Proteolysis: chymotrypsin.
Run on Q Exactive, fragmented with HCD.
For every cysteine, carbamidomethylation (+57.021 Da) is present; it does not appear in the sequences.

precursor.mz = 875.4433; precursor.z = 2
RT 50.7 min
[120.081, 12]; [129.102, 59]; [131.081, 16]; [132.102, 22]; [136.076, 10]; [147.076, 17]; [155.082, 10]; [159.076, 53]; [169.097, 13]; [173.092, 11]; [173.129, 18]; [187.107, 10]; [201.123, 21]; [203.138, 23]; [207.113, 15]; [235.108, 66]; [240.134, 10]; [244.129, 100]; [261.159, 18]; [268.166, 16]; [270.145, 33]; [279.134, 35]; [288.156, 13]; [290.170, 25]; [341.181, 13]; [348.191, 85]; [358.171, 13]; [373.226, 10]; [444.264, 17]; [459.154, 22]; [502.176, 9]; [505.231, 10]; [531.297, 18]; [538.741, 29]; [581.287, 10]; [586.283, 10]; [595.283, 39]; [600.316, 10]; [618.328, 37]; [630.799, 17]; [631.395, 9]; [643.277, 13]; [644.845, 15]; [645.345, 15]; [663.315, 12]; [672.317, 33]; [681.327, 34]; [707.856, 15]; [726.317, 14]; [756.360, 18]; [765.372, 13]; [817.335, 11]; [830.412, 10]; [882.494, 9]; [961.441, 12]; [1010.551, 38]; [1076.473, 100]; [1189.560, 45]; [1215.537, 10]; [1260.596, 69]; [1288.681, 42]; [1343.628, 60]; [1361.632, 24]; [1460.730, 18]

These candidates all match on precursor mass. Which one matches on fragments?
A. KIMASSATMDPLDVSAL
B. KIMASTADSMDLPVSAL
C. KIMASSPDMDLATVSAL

The answer is C, KIMASSPDMDLATVSAL. The counts of b and y ions that match are 10 for A, 9 for B and 17 for C.

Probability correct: 0.99
Peak labels:
| m/z | ion |
|---|---|
| 131.08 | AS-CO internal |
| 132.10 | y1 |
| 155.08 | AT-H2O internal |
| 159.08 | AS internal |
| 169.10 | VS-H2O internal |
| 173.09 | AT internal |
| 173.13 | TV-CO internal |
| 187.11 | VS internal |
| 201.12 | TV internal |
| 203.14 | y2 |
| 270.15 | TVS-H2O internal |
| 288.16 | TVS internal |
| 290.17 | y3 |
| 373.23 | b3 |
| 444.26 | b4 |
| 459.15 | PDMD internal |
| 531.30 | b5 |
| 538.74 | b10²⁺ |
| 586.28 | b11-H2O²⁺ |
| 595.28 | b11²⁺ |
| 600.32 | b6-H2O |
| 618.33 | b6 |
| 630.80 | b12²⁺ |
| 643.28 | PDMDLA internal |
| 672.32 | b13-H2O²⁺ |
| 681.33 | b13²⁺ |
| 765.37 | b15-H2O²⁺ |
| 830.41 | b8 |
| 961.44 | b9 |
| 1076.47 | b10 |
| 1189.56 | b11 |
| 1260.60 | b12 |
| 1343.63 | b13-H2O |
| 1361.63 | b13 |